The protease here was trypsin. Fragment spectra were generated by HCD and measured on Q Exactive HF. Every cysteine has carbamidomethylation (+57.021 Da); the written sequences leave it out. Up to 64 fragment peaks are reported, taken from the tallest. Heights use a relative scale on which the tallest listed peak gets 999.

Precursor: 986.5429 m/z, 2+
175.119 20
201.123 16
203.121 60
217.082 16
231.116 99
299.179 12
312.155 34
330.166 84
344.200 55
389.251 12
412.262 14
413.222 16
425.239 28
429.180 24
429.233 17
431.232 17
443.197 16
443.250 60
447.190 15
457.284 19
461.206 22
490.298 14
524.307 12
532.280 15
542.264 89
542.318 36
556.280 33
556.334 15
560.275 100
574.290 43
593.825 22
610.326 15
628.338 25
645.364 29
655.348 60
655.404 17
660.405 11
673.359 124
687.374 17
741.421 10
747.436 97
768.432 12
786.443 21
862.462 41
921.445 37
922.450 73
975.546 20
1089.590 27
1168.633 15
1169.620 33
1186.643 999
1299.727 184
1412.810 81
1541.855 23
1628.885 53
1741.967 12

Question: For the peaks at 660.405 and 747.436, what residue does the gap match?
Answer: Gap of 87.031 observed, consistent with residue mass 87.032 for serine (S).

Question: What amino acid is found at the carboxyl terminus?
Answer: Arginine, R.

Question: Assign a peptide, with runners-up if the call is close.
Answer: MVISELLPNLDSGLTTLR
Estimated confidence: near certain

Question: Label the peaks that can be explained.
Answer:
  175.119 y1
  389.251 y3
  490.298 y4
  660.405 y6
  747.436 y7
  862.462 y8
  975.546 y9
  1089.590 y10
  1186.643 y11
  593.825 y11²⁺
  1299.727 y12
  1412.810 y13
  1541.855 y14
  1628.885 y15
  1741.967 y16
  231.116 b2
  344.200 b3
  431.232 b4
  560.275 b5
  673.359 b6
  786.443 b7
  1168.633 y11-H2O
  1169.620 y11-NH3
  413.222 b4-H2O
  542.264 b5-H2O
  655.348 b6-H2O
  768.432 b7-H2O
  203.121 a2
  532.280 a5
  645.364 a6
  201.123 internal IS
  217.082 internal SE
  312.155 internal ISE-H2O
  330.166 internal ISE
  429.233 internal VISE
  443.250 internal ISEL

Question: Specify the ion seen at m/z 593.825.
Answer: m/z 593.825 is labelled y11²⁺, which refers to the last 11 residues (PNLDSGLTTLR), charge 2+.

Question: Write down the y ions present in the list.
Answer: y1, y3, y4, y6, y7, y8, y9, y10, y11, y12, y13, y14, y15 and y16.

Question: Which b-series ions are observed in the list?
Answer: b2, b3, b4, b5, b6 and b7.